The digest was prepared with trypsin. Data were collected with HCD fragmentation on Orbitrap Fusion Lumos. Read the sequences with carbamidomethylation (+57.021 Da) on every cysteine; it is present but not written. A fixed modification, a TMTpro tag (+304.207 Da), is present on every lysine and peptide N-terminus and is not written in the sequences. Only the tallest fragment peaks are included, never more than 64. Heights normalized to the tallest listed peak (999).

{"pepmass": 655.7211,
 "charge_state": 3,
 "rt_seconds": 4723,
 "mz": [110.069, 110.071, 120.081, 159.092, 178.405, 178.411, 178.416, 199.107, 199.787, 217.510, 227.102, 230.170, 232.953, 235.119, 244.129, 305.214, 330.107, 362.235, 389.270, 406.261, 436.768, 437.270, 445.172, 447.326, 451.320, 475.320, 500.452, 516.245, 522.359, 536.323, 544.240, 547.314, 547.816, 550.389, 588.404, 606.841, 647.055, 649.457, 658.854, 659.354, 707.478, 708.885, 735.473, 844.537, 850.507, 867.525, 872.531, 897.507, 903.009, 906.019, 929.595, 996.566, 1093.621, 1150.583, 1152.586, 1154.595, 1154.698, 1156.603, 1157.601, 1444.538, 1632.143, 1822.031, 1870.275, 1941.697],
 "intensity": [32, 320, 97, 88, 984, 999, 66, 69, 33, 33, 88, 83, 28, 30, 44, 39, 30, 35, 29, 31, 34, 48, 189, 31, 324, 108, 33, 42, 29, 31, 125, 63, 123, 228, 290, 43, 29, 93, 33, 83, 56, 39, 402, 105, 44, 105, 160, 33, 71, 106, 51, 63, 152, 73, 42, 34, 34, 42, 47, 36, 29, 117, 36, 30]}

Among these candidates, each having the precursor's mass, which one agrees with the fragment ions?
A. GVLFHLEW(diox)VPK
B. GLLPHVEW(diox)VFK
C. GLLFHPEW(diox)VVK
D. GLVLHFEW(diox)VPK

Answer: C
Matching b and y ions: 2 for A, 4 for B, 14 for C and 3 for D.

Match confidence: very likely
Explained peaks:
mz,ion
735.47,b4
451.32,y1
110.07,imm. H
588.40,b3
550.39,y2
445.17,internal-PEW(diox)
872.53,b5
1093.62,y6
544.24,internal-PEW(diox)V
475.32,b2
867.53,y4
844.54,a5
120.08,imm. F
649.46,y3
159.09,imm. W
547.31,y6^2
996.57,y5
707.48,a4
850.51,y4-NH3
606.84,y7-H2O^2
305.21,tag ion
362.24,b1
436.77,b5^2
658.85,b8^2
447.33,a2